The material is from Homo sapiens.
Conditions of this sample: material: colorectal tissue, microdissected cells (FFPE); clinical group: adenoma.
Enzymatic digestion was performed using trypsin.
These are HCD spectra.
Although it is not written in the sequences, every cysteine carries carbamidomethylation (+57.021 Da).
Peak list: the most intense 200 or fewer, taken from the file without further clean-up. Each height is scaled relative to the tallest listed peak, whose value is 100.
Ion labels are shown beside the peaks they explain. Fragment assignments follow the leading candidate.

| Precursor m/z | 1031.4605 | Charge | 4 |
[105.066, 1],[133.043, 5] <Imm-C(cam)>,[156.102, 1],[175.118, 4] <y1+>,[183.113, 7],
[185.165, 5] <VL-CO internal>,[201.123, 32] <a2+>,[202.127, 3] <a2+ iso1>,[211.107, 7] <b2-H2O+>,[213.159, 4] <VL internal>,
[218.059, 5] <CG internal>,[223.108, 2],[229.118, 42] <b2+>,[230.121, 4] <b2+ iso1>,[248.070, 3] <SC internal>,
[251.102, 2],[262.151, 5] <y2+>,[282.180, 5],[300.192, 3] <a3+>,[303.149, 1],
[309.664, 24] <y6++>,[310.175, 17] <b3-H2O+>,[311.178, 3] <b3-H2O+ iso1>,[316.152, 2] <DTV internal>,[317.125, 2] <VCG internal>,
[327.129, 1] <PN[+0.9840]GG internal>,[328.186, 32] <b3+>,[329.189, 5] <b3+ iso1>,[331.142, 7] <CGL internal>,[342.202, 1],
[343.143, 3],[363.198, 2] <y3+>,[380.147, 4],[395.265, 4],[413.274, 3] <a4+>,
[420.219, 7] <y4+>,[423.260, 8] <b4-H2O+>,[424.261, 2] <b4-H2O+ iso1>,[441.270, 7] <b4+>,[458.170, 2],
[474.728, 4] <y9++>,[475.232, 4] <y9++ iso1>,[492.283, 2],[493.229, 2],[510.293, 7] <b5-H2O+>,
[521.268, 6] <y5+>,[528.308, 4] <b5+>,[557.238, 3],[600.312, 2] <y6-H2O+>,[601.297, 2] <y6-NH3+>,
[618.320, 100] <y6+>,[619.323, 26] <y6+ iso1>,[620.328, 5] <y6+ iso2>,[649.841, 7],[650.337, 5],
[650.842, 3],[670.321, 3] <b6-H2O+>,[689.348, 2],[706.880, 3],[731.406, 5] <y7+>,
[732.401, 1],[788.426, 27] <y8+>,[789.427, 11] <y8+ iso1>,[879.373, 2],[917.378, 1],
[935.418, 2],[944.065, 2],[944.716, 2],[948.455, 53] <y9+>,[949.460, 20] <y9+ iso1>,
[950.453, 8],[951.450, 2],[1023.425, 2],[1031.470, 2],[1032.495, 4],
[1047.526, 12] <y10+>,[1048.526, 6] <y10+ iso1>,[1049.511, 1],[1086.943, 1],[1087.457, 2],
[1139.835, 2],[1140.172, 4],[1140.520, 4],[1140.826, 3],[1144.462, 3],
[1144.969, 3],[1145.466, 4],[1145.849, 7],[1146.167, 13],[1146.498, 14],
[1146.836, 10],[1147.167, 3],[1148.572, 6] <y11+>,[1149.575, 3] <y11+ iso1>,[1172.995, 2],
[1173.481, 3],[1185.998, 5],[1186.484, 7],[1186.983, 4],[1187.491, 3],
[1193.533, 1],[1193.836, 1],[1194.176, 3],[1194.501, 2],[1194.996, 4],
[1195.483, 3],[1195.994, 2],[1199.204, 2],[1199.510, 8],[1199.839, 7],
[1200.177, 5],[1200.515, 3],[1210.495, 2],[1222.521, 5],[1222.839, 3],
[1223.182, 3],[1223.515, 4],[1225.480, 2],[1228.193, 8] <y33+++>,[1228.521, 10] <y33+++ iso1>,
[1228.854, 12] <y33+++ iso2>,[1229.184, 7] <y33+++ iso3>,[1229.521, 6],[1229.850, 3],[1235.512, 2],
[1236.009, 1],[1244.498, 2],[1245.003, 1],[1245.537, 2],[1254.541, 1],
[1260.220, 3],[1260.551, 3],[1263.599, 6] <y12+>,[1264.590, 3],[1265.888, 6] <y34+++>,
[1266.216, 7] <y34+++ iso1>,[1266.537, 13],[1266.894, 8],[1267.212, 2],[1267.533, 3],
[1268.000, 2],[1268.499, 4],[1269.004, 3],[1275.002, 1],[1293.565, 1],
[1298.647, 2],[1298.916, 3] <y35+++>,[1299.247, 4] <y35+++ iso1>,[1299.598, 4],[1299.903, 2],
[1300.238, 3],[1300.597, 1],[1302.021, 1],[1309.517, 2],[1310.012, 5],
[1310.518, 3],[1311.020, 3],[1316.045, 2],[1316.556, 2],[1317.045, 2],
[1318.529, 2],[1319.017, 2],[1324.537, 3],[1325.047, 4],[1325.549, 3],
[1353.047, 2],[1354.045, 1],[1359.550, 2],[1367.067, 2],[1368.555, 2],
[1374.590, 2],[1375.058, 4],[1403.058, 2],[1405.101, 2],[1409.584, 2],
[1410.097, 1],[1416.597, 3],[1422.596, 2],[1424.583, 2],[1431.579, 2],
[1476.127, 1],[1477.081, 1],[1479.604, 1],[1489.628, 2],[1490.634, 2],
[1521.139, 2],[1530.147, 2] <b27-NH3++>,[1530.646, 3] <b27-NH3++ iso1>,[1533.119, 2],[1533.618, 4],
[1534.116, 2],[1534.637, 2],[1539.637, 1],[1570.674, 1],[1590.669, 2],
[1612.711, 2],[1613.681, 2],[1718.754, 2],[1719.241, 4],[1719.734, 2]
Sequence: EVVLSCPN[+0.9840]GGSLTHTYTHIESCQCQDTVCGLPTGTSR
Posterior probability: 0.50
Also possible: EVVLSCPNGGSLTHTYTHIESCQ[+0.9840]CQDTVCGLPTGTSR (0.20); EVVLSCPNGGSLTHTYTHIESCQCQ[+0.9840]DTVCGLPTGTSR (0.20)
These differ only in where the modification sits.
Source protein: Mucin-2 (MUC2, Q02817) | Organism: Homo sapiens | Observed mass: 4121.813 Da